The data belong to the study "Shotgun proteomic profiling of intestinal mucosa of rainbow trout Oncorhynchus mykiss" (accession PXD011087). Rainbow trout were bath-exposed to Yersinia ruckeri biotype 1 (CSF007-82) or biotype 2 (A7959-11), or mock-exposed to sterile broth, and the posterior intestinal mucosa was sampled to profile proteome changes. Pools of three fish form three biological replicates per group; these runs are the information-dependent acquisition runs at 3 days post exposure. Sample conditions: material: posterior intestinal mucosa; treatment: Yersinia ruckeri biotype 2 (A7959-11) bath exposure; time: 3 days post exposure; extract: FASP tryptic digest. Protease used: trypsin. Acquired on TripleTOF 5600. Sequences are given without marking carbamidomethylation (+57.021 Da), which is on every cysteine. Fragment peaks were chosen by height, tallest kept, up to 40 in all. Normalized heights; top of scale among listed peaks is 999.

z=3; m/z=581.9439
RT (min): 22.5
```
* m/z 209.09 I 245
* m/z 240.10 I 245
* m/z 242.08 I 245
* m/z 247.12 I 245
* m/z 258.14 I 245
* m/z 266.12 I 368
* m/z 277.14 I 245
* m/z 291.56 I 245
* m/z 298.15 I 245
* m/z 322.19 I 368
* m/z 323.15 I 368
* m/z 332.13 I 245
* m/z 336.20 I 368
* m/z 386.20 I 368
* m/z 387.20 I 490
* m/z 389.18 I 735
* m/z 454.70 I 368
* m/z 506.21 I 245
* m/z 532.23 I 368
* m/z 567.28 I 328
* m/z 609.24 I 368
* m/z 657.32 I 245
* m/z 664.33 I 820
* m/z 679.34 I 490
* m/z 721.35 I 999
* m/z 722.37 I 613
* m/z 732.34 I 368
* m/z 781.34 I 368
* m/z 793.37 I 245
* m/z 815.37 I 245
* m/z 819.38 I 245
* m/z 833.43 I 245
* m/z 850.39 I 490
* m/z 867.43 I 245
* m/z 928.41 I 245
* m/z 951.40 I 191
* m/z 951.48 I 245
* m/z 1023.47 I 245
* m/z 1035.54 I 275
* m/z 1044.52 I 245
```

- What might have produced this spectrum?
  ALHHYGNTEGPYQEK
Certainty: firm

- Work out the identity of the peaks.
  y4 (567.28); y5 (664.33); y6 (721.35); y7 (850.39); b3 (322.19); b6 (679.34); b7 (793.37); b9 (1023.47); y2-H2O (258.14); y3-H2O (386.20); b10-NH3++ (532.23); PYQ internal (389.18)

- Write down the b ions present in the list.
  b3, b6, b7 and b9.

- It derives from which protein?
  Mannosyl-oligosaccharide glucosidase (LOC110534337, A0A8C7P0F2), residues 771 to 785 (not unique: other genes encoding it, 1).

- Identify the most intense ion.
  That's y6 at m/z 721.35, in other words the last 6 residues (GPYQEK), charge 1+.

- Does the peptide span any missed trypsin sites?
  It has none.